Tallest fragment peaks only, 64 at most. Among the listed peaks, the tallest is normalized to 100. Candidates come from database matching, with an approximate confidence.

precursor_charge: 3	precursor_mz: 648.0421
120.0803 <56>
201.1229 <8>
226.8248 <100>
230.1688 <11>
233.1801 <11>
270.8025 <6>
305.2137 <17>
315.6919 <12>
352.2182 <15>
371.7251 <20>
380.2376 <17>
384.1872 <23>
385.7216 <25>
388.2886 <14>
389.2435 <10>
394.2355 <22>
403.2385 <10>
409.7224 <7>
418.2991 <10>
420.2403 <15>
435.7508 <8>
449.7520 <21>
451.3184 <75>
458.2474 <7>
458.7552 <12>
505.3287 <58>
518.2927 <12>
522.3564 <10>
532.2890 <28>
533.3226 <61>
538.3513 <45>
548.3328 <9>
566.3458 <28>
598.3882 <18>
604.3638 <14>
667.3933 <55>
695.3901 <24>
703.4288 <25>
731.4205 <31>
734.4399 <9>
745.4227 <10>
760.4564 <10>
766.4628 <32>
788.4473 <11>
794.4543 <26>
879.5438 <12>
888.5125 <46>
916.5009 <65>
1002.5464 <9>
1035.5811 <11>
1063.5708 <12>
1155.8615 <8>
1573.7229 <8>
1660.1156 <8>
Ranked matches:
* [TMTpro]-S[Formyl]IPTGQFLVESK[TMTpro] [strong]
Mods: a TMTpro tag on the N-terminus, formylation on S1 and a TMTpro tag on K12; Calculated monoisotopic mass: 1941.1068 Da; Precursor error: -1.2 ppm; Intensity explained: 53%; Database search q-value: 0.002; Protein's organism: Bdellovibrio bacteriovorus; Measured neutral mass: 1941.104 Da; Order taken from the database: P3-T4
What each peak is:
  451.3184 y1
  538.3513 y2
  667.3933 y3
  766.4628 y4
  879.5438 y5
  420.2403 b1
  533.3226 b2
  731.4205 b4
  788.4473 b5
  916.5009 b6
  1063.5708 b7
  505.3287 a2
  703.4288 a4
  888.5125 a6
  1035.5811 a7
  384.1872 int(PTGQ)
  120.0803 imm. F
  305.2137 whole tag

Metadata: For digestion, trypsin was used. Measured on Orbitrap Fusion Lumos.